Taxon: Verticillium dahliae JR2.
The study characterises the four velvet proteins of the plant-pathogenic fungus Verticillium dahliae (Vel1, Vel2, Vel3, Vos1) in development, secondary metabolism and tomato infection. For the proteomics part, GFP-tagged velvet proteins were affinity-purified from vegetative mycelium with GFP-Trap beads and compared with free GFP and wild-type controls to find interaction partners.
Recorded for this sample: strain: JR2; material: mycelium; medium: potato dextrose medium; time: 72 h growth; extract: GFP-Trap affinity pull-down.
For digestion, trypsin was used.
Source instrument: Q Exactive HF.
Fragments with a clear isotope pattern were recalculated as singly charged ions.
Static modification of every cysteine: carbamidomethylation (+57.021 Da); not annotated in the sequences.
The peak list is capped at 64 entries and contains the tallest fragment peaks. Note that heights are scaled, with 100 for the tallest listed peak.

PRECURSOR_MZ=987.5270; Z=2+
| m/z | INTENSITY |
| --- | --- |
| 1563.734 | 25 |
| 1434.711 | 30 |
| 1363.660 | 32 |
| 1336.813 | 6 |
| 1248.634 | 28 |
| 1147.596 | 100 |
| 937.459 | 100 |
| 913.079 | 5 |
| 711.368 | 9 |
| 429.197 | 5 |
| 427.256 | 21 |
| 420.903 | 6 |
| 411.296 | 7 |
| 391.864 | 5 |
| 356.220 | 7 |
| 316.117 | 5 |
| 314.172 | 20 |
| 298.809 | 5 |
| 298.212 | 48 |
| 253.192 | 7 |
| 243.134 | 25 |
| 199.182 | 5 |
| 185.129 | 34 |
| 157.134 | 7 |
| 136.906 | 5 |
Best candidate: LAILEADTPLPETQATYK
How sure: secure, 99%
Other possibilities: nothing close
Mods: none
Mass error: +1.9 ppm
Intensity explained: 91%
Backbone bonds with an ion: 9 of 17
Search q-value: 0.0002
Observed mass: 1973.039 Da
Residues the ladder does not order: L1-A2, P9-L10, P11-E12, T13-K18
Assigned peaks: 157.134 -> a2 | 185.129 -> b2 | 243.134 -> int(LE) | 298.212 -> b3 | 314.172 -> int(LEA) | 356.220 -> int(ILE) | 411.296 -> b4 | 427.256 -> int(AILE) | 429.197 -> int(LEAD) | 711.368 -> y6 | 937.459 -> y8 | 1147.596 -> y10 | 1248.634 -> y11 | 1363.660 -> y12 | 1434.711 -> y13 | 1563.734 -> y14